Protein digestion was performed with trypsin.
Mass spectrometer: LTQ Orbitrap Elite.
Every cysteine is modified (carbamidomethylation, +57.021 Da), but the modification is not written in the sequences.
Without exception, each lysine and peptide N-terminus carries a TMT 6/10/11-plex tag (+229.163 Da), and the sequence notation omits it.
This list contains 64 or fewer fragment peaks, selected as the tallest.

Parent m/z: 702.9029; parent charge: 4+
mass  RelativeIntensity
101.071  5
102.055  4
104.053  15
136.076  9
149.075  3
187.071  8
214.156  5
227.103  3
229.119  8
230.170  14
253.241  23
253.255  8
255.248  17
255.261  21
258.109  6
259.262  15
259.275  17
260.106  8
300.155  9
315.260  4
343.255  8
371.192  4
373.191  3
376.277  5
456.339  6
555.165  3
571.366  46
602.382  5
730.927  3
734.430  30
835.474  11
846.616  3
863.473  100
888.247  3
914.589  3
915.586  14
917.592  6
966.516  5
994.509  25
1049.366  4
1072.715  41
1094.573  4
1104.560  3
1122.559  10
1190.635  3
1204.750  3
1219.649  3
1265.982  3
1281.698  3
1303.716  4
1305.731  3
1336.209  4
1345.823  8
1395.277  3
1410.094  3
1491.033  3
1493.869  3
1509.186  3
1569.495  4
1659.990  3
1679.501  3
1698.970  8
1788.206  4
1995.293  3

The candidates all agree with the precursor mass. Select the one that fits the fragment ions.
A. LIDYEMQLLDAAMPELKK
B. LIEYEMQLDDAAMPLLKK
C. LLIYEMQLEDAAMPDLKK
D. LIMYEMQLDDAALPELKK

(A)
How many b and y ions does each candidate match? 12 for A, 4 for B, 4 for C and 5 for D.

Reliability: 0.99
Peak annotations: 376.277: y(1) +K; 846.616: y(3) +LK; 1072.715: y(5) +PE; 602.382: y(6)^2 +M; 1345.823: y(8) +AA; 730.927: y(9)^2 +D; 343.255: b(1) +L; 456.339: b(2) +I; 571.366: b(3) +D; 734.430: b(4) +Y; 863.473: b(5) +E; 994.509: b(6) +M; 1104.560: b(7)-18; 315.260: a(1); 835.474: a(5); 966.516: a(6); 187.071: DA internal; 227.103: PE internal; 229.119: ID internal; 258.109: DAA internal; 260.106: MQ internal; 300.155: LDA internal; 371.192: LDAA internal; 373.191: MQL internal; 101.071: immonium Q; 102.055: immonium E; 104.053: immonium M; 136.076: immonium Y; 230.170: intact tag